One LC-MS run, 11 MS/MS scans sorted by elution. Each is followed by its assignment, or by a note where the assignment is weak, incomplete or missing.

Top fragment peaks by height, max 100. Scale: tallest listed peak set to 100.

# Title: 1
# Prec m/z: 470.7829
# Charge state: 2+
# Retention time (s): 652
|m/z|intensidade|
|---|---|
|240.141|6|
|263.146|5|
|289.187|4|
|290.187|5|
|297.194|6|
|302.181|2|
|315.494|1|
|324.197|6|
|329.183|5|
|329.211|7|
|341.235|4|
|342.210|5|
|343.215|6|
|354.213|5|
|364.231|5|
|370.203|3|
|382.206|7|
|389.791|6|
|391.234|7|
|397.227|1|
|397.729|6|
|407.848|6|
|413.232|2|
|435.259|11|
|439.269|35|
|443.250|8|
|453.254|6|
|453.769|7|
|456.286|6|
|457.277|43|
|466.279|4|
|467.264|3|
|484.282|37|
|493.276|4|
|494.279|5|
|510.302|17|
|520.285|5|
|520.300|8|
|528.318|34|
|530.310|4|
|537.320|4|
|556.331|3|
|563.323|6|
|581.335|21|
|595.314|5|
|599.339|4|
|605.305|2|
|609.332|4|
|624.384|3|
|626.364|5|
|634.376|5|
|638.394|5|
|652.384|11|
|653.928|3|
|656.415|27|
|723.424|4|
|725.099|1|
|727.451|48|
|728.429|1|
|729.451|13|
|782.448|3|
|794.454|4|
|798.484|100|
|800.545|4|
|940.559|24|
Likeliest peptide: AAAAKAPAAAK (secure)
Share of listed intensity explained: 63%; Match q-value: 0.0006; Measured neutral mass: 939.551 Da
Annotation:
| m/z | ion |
|---|---|
| 289.187 | y3 |
| 457.277 | y5 |
| 528.318 | y6 |
| 656.415 | y7 |
| 727.451 | y8 |
| 364.231 | y8 2+ |
| 798.484 | y9 |
| 435.259 | y10 2+ |
| 484.282 | b6 |
| 581.335 | b7 |
| 652.384 | b8 |
| 723.424 | b9 |
| 794.454 | b10 |
| 397.729 | b10 2+ |
| 391.234 | y9-NH3 2+ |
| 466.279 | b6-H2O |
| 467.264 | b6-NH3 |
| 563.323 | b7-H2O |
| 634.376 | b8-H2O |
| 624.384 | a8 |
| 940.559 | precursor |
| 297.194 | int(KAP) |

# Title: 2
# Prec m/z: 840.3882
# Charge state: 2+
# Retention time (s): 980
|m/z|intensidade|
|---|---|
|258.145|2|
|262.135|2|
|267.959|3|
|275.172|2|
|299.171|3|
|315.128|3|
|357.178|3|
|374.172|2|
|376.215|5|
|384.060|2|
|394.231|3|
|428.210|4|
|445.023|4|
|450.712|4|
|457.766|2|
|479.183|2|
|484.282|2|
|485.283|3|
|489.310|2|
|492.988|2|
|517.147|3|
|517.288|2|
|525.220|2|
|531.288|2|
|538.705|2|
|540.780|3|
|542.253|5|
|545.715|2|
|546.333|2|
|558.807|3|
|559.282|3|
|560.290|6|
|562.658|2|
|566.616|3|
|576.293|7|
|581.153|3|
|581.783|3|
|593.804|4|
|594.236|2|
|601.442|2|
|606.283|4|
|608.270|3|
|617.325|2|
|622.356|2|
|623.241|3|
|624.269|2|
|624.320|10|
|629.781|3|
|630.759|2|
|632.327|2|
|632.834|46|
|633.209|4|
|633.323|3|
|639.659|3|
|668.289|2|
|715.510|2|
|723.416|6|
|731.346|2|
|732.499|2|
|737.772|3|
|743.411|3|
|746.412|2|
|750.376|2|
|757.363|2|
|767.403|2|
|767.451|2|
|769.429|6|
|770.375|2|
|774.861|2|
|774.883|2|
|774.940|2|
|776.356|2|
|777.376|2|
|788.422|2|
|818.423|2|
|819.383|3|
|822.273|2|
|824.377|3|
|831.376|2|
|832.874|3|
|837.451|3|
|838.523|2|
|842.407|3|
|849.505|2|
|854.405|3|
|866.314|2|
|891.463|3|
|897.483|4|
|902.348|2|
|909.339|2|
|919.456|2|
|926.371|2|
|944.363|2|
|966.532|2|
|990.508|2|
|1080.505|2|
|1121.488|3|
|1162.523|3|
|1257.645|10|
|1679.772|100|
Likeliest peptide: RHQHPLQC[+57.0215]TMEKD (probable)
Share of listed intensity explained: 32%; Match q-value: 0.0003; Measured neutral mass: 1678.762 Da
Annotation:
| m/z | ion |
|---|---|
| 262.135 | y2 |
| 1121.488 | y9 |
| 629.781 | y10 2+ |
| 559.282 | b4 |
| 769.429 | b6 |
| 897.483 | b7 |
| 542.253 | b4-NH3 |
| 376.215 | b6-H2O 2+ |
| 394.231 | a3 |
| 531.288 | a4 |
| 831.376 | precursor-H2O 2+ |
| 1679.772 | precursor |

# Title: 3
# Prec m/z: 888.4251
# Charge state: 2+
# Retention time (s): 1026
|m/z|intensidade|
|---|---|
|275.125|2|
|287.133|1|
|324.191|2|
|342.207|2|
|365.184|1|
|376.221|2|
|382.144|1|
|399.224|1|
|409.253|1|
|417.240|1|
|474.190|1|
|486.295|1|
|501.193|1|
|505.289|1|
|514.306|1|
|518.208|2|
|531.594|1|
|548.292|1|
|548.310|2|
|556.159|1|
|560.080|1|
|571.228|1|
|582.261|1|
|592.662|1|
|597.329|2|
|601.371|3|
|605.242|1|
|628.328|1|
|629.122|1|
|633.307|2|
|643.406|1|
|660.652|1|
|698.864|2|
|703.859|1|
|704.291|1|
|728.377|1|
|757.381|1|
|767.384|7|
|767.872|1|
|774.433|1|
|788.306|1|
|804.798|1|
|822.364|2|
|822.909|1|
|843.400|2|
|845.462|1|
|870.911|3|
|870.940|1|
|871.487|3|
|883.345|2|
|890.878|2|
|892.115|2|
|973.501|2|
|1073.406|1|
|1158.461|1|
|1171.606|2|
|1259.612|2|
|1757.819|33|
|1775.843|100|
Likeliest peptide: QDHHSAQQQDAIIER (probable)
Share of listed intensity explained: 51%; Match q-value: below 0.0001; Measured neutral mass: 1774.836 Da
Annotation:
| m/z | ion |
|---|---|
| 417.240 | y3 |
| 601.371 | y5 |
| 1171.606 | y10 |
| 518.208 | b4 |
| 605.242 | b5 |
| 287.133 | y2-NH3 |
| 501.193 | b4-NH3 |
| 1158.461 | b10-NH3 |
| 1775.843 | precursor |

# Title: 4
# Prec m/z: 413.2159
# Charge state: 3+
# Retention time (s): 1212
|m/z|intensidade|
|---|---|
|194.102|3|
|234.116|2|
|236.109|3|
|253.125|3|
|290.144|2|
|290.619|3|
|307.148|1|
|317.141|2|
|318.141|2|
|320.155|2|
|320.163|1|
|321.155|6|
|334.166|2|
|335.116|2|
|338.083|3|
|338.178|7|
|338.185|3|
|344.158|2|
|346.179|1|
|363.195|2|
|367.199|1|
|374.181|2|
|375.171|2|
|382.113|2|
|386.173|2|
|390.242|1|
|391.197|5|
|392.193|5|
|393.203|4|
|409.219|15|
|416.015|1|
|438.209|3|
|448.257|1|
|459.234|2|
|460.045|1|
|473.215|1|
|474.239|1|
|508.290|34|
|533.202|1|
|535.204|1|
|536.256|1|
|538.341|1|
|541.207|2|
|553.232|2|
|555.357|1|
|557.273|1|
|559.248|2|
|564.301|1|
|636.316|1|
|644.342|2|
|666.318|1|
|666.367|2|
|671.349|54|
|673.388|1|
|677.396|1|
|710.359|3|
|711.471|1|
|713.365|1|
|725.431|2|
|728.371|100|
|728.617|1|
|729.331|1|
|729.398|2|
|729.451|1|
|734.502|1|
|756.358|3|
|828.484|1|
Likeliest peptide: [+42.0106]-MPTSLRTAYR (uncertain)
Measured neutral mass: 1236.626 Da
Annotation:
| m/z | ion |
|---|---|
| 338.185 | y2 |
| 409.219 | y3 |
| 666.367 | y5 |
| 728.371 | b6 |
| 321.155 | y2-NH3 |
| 392.193 | y3-NH3 |
| 710.359 | b6-H2O |
| 344.158 | a3 |

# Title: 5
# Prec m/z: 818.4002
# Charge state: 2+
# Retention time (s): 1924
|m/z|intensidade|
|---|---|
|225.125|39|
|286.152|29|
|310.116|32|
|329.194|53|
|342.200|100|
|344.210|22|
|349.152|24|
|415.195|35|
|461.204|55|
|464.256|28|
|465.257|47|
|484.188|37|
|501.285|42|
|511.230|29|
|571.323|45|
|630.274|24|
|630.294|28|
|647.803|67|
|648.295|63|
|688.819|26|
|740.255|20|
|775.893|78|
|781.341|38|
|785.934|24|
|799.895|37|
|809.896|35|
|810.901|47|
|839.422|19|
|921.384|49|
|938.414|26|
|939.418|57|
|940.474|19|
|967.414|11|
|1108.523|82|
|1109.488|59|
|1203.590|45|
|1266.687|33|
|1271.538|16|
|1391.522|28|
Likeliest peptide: ELVWAVGNHDADGPR (probable)
Share of listed intensity explained: 36%; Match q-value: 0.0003; Measured neutral mass: 1634.786 Da
Annotation:
| m/z | ion |
|---|---|
| 329.194 | y3 |
| 630.294 | y6 |
| 938.414 | y9 |
| 1108.523 | y11 |
| 647.803 | y12 2+ |
| 342.200 | b3 |
| 921.384 | y9-NH3 |
| 461.204 | y9-NH3 2+ |
| 688.819 | y13-NH3 2+ |
| 225.125 | b2-H2O |
| 809.896 | precursor-NH3 2+ |

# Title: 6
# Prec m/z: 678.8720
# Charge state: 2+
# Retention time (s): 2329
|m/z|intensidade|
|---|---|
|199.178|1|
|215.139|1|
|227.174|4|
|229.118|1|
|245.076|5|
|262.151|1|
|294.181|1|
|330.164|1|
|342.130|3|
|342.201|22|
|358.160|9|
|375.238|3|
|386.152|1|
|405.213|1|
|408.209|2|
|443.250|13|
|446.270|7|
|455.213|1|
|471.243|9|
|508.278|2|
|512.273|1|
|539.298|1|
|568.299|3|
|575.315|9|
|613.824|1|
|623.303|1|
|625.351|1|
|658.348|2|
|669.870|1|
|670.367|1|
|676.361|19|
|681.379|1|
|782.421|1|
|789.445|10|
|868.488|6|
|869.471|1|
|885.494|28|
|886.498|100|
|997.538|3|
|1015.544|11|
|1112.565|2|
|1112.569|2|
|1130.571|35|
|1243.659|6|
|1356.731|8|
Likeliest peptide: ILDEPLTEALSR (secure)
Share of listed intensity explained: 89%; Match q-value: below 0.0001; Measured neutral mass: 1355.729 Da
Annotation:
| m/z | ion |
|---|---|
| 262.151 | y2 |
| 375.238 | y3 |
| 446.270 | y4 |
| 575.315 | y5 |
| 676.361 | y6 |
| 789.445 | y7 |
| 886.498 | y8 |
| 1015.544 | y9 |
| 508.278 | y9 2+ |
| 1130.571 | y10 |
| 1243.659 | y11 |
| 227.174 | b2 |
| 342.201 | b3 |
| 471.243 | b4 |
| 568.299 | b5 |
| 681.379 | b6 |
| 782.421 | b7 |
| 658.348 | y6-H2O |
| 868.488 | y8-H2O |
| 869.471 | y8-NH3 |
| 997.538 | y9-H2O |
| 1112.565 | y10-H2O |
| 613.824 | y11-NH3 2+ |
| 199.178 | a2 |
| 443.250 | a4 |
| 669.870 | precursor-H2O 2+ |
| 670.367 | precursor-NH3 2+ |
| 1356.731 | precursor |
| 215.139 | int(LT) |
| 229.118 | int(LD) |
| 245.076 | int(DE) |
| 342.130 | int(DEP) |
| 358.160 | int(LDE) |
| 455.213 | int(LDEP) |
| 512.273 | int(PLTEA) |
| 625.351 | int(PLTEAL) |

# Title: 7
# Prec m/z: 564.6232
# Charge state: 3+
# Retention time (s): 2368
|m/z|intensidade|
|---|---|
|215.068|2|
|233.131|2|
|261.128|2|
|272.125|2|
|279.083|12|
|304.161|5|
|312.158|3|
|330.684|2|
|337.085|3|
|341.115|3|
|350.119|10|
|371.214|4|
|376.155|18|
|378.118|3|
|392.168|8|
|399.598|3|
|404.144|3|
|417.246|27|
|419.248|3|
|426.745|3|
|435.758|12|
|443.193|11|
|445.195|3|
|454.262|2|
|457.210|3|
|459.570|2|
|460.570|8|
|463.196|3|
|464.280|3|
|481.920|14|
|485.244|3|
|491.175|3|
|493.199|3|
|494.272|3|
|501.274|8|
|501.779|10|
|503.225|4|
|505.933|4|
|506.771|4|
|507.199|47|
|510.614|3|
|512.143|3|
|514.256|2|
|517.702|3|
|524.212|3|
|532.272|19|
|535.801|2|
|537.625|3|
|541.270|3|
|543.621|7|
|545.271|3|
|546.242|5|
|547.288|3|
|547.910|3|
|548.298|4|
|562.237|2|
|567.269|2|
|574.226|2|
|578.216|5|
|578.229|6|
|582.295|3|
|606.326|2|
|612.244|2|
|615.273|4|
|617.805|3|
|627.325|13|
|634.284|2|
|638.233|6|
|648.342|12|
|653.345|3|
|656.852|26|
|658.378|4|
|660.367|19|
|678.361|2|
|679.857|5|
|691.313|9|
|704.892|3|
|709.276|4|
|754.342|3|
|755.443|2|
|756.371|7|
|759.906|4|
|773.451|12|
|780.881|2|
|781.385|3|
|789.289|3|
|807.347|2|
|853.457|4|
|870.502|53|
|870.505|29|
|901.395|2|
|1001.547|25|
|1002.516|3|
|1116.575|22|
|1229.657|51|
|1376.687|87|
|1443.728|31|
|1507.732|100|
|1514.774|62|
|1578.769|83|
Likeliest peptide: IAMM[+15.9949]LDMPLKDIER (favoured); IAM[+15.9949]MLDMPLKDIER (outside chance)
The site of the modification is ambiguous.
Measured neutral mass: 1690.848 Da
Annotation for the first candidate:
| m/z | ion |
|---|---|
| 304.161 | y2 |
| 417.246 | y3 |
| 532.272 | y4 |
| 660.367 | y5 |
| 330.684 | y5 2+ |
| 773.451 | y6 |
| 870.505 | y7 |
| 435.758 | y7 2+ |
| 1001.547 | y8 |
| 501.274 | y8 2+ |
| 1116.575 | y9 |
| 1229.657 | y10 |
| 1376.687 | y11 |
| 459.570 | y11 3+ |
| 1507.732 | y12 |
| 1578.769 | y13 |
| 691.313 | b6 |
| 514.256 | y4-H2O |
| 755.443 | y6-H2O |
| 426.745 | y7-H2O 2+ |
| 606.326 | y10-H2O 2+ |
| 1443.728 | y12-CH4SO |
| 1514.774 | y13-CH4SO |
| 780.881 | y13-H2O 2+ |
| 445.195 | b4-H2O |
| 901.395 | b8-H2O |
| 233.131 | int(M[+15.9949]L-CO) |
| 261.128 | int(M[+15.9949]L) |
| 279.083 | int(MM[+15.9949]) |
| 350.119 | int(AMM[+15.9949]) |
| 376.155 | int(M[+15.9949]LD) |
| 392.168 | int(MM[+15.9949]L) |
| 457.210 | int(LDMP) |
| 501.779 | y8 2+ isotope |
| 781.385 | y13-H2O 2+ isotope |

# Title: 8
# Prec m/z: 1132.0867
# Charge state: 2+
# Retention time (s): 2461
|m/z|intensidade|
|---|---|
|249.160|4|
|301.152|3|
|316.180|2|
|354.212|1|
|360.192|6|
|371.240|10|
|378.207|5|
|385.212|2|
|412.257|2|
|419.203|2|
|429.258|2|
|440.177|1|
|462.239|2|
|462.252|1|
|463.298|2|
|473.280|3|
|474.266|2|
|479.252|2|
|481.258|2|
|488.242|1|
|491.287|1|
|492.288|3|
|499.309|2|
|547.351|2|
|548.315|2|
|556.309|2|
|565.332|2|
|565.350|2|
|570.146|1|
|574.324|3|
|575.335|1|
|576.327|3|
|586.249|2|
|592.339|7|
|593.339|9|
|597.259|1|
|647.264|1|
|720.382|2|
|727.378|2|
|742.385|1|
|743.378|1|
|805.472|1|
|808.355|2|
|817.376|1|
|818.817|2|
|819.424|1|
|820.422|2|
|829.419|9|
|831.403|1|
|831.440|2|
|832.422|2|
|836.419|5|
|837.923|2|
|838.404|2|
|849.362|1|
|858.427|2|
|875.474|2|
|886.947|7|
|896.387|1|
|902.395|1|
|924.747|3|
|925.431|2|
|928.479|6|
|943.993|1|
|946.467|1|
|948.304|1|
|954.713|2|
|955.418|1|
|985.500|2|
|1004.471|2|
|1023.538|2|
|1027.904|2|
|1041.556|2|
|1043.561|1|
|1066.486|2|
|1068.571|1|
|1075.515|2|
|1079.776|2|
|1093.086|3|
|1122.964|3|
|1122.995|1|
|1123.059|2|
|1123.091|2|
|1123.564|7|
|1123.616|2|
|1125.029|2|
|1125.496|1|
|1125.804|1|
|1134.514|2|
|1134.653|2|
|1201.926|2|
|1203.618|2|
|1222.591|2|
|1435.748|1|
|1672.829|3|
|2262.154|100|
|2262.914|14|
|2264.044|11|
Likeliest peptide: LYTITPEGEAFLVSNEQPVR (secure)
Share of listed intensity explained: 26%; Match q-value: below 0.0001; Measured neutral mass: 2262.159 Da
Annotation:
| m/z | ion |
|---|---|
| 371.240 | y3 |
| 499.309 | y4 |
| 742.385 | y6 |
| 829.419 | y7 |
| 928.479 | y8 |
| 1041.556 | y9 |
| 836.419 | y15 2+ |
| 886.947 | y16 2+ |
| 378.207 | b3 |
| 491.287 | b4 |
| 592.339 | b5 |
| 1075.515 | b10 |
| 1222.591 | b11 |
| 354.212 | y3-NH3 |
| 985.500 | y18-NH3 2+ |
| 360.192 | b3-H2O |
| 473.280 | b4-H2O |
| 574.324 | b5-H2O |
| 249.160 | a2 |
| 1123.091 | precursor-H2O 2+ |
| 1123.564 | precursor-NH3 2+ |
| 301.152 | int(VSN) |
| 479.252 | int(YTIT) |

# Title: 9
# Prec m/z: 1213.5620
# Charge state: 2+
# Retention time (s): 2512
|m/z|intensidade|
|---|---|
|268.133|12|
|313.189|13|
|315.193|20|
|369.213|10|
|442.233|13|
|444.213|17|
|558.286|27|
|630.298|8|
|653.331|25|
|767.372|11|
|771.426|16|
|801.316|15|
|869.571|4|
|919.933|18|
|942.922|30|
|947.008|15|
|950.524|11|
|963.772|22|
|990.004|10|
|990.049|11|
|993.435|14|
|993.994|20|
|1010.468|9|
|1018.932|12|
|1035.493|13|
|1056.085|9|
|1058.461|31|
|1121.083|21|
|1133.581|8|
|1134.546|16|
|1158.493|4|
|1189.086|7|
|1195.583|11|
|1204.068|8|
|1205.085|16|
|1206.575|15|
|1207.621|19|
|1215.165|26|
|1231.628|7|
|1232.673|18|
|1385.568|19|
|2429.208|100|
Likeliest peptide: GGVVETPGGWTDLM[+15.9949]DQNPDFFK (uncertain)
Measured neutral mass: 2425.109 Da
Annotation:
| m/z | ion |
|---|---|
| 653.331 | y5 |
| 767.372 | y6 |
| 1010.468 | y8 |
| 313.189 | b4 |
| 442.233 | b5 |
| 993.435 | y8-NH3 |

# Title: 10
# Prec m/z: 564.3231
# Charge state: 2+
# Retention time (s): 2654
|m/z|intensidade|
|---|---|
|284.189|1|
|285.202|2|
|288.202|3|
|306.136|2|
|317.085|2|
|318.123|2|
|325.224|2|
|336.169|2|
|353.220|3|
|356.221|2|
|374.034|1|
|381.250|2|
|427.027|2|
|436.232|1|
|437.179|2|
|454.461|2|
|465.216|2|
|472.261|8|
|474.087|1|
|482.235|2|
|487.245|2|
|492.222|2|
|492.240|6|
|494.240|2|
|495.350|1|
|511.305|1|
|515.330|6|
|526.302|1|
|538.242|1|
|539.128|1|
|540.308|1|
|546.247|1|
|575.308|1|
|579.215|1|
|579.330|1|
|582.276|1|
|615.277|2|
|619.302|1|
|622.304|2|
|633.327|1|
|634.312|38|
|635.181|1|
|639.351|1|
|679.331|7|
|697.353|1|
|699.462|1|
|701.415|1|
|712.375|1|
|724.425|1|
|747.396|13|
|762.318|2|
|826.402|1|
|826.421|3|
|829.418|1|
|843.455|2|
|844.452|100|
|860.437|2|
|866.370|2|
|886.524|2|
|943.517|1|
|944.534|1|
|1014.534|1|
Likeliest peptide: LAVPLAAWMR (secure)
Share of listed intensity explained: 64%; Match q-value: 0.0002; Measured neutral mass: 1126.632 Da
Annotation:
| m/z | ion |
|---|---|
| 492.240 | y3 |
| 634.312 | y5 |
| 747.396 | y6 |
| 844.452 | y7 |
| 943.517 | y8 |
| 472.261 | y8 2+ |
| 381.250 | b4 |
| 546.247 | y4-NH3 |
| 353.220 | int(PLAA) |

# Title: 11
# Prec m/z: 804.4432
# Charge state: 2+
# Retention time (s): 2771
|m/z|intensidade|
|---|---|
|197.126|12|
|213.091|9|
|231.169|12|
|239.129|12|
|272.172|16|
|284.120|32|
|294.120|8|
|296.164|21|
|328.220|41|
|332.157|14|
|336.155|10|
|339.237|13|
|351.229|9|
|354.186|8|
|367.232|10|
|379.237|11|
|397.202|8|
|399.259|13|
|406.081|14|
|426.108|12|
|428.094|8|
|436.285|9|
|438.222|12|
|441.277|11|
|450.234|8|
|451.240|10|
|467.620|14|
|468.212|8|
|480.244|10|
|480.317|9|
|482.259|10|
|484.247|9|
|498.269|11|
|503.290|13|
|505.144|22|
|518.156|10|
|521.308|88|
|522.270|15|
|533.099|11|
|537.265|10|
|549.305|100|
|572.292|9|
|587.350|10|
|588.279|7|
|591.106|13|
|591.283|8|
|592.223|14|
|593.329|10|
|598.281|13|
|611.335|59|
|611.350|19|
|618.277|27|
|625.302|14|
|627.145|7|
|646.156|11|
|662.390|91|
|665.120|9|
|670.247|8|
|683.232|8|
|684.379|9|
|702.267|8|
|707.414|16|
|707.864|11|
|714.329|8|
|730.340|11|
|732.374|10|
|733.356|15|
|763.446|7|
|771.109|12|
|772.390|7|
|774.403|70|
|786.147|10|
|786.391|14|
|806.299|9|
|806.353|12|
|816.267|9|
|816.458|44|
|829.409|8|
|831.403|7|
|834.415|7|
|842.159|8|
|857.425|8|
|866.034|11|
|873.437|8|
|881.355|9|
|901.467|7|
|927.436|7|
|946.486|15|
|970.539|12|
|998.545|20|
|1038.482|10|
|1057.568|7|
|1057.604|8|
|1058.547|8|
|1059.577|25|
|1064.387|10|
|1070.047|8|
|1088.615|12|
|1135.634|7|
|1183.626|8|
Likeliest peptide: [-17.0265]-QALGPVLTAYPDAPVI (secure)
Share of listed intensity explained: 42%; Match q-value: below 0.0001; Measured neutral mass: 1606.872 Da
Annotation:
| m/z | ion |
|---|---|
| 231.169 | y2 |
| 328.220 | y3 |
| 399.259 | y4 |
| 611.335 | y6 |
| 774.403 | y7 |
| 946.486 | y9 |
| 1059.577 | y10 |
| 296.164 | b3 |
| 450.234 | b5 |
| 549.305 | b6 |
| 662.390 | b7 |
| 763.446 | b8 |
| 593.329 | y6-H2O |
| 336.155 | b4-NH3 |
| 816.458 | b9-H2O |
| 521.308 | a6 |
| 332.157 | int(AYP) |
| 367.232 | int(LGPV) |
| 480.244 | int(PDAPV) |

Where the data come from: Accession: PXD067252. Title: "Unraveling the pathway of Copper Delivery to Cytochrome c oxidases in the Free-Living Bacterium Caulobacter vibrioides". organism=Caulobacter vibrioides NA1000. Sample conditions: strain: NA1000; material: whole cells. Protease used: trypsin. The instrument used was timsTOF Pro.